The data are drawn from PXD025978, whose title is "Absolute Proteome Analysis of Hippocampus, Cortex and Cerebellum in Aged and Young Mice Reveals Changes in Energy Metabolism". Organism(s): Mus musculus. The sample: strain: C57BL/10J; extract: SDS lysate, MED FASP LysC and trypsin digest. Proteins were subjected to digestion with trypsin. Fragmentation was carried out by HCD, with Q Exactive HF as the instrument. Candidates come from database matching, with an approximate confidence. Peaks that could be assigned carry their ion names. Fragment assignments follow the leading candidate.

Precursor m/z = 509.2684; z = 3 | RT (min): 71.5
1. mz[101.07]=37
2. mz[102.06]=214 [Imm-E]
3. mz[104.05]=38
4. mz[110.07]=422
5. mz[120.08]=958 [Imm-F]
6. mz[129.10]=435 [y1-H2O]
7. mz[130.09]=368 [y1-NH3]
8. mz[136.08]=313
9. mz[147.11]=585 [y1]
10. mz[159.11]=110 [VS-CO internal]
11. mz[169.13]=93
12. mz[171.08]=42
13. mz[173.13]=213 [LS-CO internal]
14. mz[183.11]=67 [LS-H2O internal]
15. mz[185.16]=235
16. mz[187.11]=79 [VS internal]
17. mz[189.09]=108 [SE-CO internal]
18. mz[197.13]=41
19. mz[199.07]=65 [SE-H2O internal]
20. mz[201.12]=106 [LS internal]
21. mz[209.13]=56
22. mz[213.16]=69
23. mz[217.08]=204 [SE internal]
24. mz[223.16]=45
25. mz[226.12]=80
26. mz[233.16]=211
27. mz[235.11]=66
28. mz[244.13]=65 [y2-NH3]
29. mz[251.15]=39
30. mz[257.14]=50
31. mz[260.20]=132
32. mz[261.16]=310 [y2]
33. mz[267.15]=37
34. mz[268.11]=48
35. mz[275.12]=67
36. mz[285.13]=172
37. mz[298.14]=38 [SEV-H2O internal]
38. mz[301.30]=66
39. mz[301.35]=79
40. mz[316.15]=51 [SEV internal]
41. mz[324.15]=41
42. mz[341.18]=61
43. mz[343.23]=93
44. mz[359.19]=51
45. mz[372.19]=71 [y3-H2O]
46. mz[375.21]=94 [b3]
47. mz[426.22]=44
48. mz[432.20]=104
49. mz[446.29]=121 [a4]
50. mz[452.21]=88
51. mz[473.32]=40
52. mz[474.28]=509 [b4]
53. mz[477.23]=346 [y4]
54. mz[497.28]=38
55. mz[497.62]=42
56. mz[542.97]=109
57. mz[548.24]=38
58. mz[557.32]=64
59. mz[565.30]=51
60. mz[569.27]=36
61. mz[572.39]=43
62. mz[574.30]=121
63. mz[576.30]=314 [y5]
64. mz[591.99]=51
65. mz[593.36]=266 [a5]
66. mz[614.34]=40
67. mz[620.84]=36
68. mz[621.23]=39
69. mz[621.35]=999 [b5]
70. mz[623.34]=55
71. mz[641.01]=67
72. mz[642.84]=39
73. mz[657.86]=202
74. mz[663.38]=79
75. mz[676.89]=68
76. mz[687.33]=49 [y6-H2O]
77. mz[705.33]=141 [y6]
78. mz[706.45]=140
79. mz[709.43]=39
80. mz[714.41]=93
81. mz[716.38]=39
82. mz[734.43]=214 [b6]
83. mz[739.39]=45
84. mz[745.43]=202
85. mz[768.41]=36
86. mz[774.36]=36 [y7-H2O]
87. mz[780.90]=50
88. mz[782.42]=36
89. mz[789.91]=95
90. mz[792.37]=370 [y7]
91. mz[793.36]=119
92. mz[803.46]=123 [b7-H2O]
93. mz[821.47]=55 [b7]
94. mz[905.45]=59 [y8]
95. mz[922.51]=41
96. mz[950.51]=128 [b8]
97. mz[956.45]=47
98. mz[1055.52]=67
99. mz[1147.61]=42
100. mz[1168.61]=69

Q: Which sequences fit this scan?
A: {"RFAVFLSEVSENK": "90%"}

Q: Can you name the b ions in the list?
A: b3, b4, b5, b6, b7 and b8.

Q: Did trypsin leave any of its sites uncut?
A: 1; cleavage was missed after R1.